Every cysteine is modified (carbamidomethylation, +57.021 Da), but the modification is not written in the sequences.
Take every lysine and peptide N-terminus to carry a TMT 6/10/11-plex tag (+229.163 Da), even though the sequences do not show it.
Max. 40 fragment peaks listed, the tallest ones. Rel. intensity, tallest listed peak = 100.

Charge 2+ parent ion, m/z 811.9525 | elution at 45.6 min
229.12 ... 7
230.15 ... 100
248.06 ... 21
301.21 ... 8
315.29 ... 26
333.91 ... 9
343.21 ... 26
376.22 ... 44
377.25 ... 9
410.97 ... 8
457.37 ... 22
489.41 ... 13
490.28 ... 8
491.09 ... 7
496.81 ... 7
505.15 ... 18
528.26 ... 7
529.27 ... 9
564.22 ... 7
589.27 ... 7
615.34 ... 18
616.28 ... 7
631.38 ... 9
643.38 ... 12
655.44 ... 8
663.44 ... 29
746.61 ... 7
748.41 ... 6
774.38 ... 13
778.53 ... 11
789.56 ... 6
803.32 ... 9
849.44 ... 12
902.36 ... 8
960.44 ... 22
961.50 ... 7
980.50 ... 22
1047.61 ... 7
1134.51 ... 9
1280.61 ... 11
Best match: INWMADSSLK (near certain)
Chemical formula: C67[13C]8H121N15[15N]2O20S
Explained intensity: 52%
Bond coverage: 9 of 9
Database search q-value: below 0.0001
Source protein: Malonyl-CoA decarboxylase, mitochondrial (Mlycd, Q99J39)
Taxon: Mus musculus
Measured neutral mass: 1621.890 Da
Peak annotations:
376.22 → y1
489.41 → y2
663.44 → y4
778.53 → y5
849.44 → y6
980.50 → y7
1280.61 → y9
343.21 → b1
457.37 → b2
643.38 → b3
774.38 → b4
960.44 → b6
1047.61 → b7
1134.51 → b8
315.29 → a1
615.34 → a3
377.25 → y1 isotope
961.50 → b6 isotope

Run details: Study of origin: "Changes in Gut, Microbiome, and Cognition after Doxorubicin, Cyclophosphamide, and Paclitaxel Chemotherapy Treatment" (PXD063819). Sample source (organism): Mus musculus. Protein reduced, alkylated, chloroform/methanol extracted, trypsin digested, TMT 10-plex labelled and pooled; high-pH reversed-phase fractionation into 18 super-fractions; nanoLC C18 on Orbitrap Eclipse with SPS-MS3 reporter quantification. Digested with trypsin. Mass spectrometer: Orbitrap Eclipse. The fragment scans are low resolution (about ±0.5 m/z).